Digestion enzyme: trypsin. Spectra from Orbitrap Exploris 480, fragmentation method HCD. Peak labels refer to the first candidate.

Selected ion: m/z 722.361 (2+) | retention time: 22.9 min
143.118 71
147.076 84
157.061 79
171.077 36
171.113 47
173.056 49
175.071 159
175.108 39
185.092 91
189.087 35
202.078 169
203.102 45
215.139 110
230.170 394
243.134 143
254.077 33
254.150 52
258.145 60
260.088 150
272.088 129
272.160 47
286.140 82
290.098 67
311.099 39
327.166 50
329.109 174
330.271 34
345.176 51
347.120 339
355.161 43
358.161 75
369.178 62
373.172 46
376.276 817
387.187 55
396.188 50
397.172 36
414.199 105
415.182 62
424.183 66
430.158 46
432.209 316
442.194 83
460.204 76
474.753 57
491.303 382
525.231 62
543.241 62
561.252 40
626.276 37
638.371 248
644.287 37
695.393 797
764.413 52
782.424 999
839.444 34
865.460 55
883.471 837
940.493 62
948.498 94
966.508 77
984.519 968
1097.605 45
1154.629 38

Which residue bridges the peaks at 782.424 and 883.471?
The difference is 101.047, which corresponds to threonine (T), residue mass 101.048.

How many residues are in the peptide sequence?
Its length is 12 residues.

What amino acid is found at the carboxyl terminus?
That is lysine (K).

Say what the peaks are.
internal GL-CO 143.118, a2 147.076, b2-H2O 157.061, internal TS-H2O 171.077, internal GL 171.113, internal DG 173.056, b2 175.071, internal TT-CO 175.108, internal TT-H2O 185.092, internal TS 189.087, internal TT 203.102, internal LT 215.139, whole tag 230.170, internal GLT-H2O 254.150, internal SDG 260.088, b3-H2O 272.088, internal GLT 272.160, internal DGL 286.140, b3 290.098, b4-H2O 329.109, b4 347.120, internal SDGL 373.172, y1 376.276, internal DGLT 387.187, a5 432.209, b5-H2O 442.194, b5 460.204, y2 491.303, b6-H2O 543.241, b6 561.252, y3 638.371, b7-H2O 644.287, y4 695.393, y5-H2O 764.413, y5 782.424, y6-H2O 865.460, y6 883.471, y7-H2O 966.508, y7 984.519, y8 1097.605, y9 1154.629

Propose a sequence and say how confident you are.
SSDGLTTSGFDK[TMT6plex] - 0.99